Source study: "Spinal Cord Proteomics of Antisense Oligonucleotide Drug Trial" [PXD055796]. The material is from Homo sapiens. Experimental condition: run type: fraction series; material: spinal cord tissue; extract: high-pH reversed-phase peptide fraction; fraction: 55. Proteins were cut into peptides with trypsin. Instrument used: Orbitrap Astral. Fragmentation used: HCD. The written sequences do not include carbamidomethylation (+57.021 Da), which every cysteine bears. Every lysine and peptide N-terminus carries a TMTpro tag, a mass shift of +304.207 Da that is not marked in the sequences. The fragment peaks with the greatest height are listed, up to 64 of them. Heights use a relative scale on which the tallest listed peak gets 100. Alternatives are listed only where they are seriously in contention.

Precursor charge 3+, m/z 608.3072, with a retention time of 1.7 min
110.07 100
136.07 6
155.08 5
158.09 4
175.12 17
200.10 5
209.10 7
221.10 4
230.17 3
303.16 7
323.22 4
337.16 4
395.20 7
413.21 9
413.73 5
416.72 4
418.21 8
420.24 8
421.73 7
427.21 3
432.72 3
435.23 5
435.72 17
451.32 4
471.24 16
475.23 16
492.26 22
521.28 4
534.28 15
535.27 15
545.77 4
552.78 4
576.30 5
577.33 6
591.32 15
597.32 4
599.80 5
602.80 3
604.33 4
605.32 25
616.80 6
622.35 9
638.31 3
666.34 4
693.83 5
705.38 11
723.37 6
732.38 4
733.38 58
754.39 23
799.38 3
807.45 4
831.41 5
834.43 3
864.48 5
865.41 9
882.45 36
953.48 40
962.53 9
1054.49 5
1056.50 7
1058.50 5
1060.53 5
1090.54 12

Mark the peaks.
imm(H) 110.07
imm(Y) 136.07
internal-GP 155.08
y1-NH3 158.09
y1 175.12
internal-AQ 200.10
internal-HA 209.10
internal-AQH 337.16
y3-NH3 418.21
b1 420.24
b6-NH3++ 427.21
y3 435.23
b6++ 435.72
b7++ 471.24
y4-NH3 475.23
y4 492.26
b3 534.28
b8++ 535.27
y9++ 545.77
a4 577.33
y5 591.32
b4 605.32
b9++ 616.80
b10++ 666.34
y13-NH3++ 693.83
a5 705.38
b5 733.38
y6 754.39
y7-NH3 865.41
y7 882.45
y8 953.48
y9 1090.54

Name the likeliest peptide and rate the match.
DGGAQHAQYVGPYR
Probability: 0.99